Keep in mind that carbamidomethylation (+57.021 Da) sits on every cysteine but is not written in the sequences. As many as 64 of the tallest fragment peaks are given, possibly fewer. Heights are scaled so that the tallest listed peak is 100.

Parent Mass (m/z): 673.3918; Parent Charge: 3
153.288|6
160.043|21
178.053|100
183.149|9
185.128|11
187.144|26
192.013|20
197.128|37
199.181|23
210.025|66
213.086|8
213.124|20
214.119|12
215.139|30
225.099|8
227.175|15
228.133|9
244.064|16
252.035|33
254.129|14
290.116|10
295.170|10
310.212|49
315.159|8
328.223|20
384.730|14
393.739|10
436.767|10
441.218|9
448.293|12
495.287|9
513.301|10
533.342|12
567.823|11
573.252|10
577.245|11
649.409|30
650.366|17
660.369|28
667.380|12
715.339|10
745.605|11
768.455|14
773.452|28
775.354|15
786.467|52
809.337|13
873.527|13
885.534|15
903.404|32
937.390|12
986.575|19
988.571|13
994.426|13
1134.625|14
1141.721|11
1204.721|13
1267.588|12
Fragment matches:
649.409 → y5
786.467 → y6
393.739 → y6(2+)
885.534 → y7
448.293 → b4
660.369 → b6
773.452 → b7
436.767 → b8(2+)
986.575 → b9
768.455 → y6-H2O
384.730 → y6-H2O(2+)
667.380 → p-H2O(3+)
495.287 → internal TNLR(+10)
Peptide matches:
#1 APIR(+10)PDIVNFVHTNLR(+10)K(+8) [99%]
Modified residues: a heavy SILAC label on R4, a heavy SILAC label on R16 and a heavy SILAC label on K17
Chemical formula: C72[13C]18H148N18[15N]10O23
Calculated mass: 2017.1580 Da
Cleavages seen: 8 of 16
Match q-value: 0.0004
Organism: Homo sapiens
Order not fixed by the main ion series: A1-R4, P5-D6, T13-K17

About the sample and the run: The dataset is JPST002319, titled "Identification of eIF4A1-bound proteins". Origin (species): Homo sapiens. Recorded for this sample: strain: HEK293; material: cells; extract: streptavidin pulldown; silac mix: light naive cells vs heavy SBP-tagged eIF4A1-expressing cells. The protein sample was treated with trypsin for digestion. The instrument used was Q Exactive.